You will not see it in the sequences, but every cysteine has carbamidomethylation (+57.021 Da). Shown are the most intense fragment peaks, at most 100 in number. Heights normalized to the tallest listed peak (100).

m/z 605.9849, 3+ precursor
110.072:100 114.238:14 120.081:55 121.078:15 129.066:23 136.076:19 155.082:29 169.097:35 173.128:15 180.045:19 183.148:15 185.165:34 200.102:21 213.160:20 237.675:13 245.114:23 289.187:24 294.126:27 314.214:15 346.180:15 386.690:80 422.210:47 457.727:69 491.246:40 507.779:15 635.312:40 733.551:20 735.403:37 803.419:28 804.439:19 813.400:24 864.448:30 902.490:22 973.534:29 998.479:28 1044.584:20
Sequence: RYDSIHAAVEESILGR
Confidence: very likely, 90%
Mods: none | Elemental formula: C78H126N24O26 | Monoisotopic mass: 1814.9275 Da | Error: +2.9 ppm | Share of listed intensity explained: 42% | Cleavages seen: 5 of 15 | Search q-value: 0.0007 | Neutral mass: 1814.933 Da | Order not shown by the fragments: R1-I5, E10-R16
Peak labels:
110.07  H immonium
386.69  b6++
457.73  b8++
422.21  b7++
635.31  b5
973.53  y9
803.42  y7
902.49  y8
1044.58  y10
136.08  Y immonium

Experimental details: The sample was prepared from Physcomitrium patens. The sample: material: protonema; treatment: low light; mixed genotypes: wild type background (plastid roGFP2 sensor line) and gr1 knockout. Digest: trypsin. Instrument: Q Exactive (fragmentation by HCD).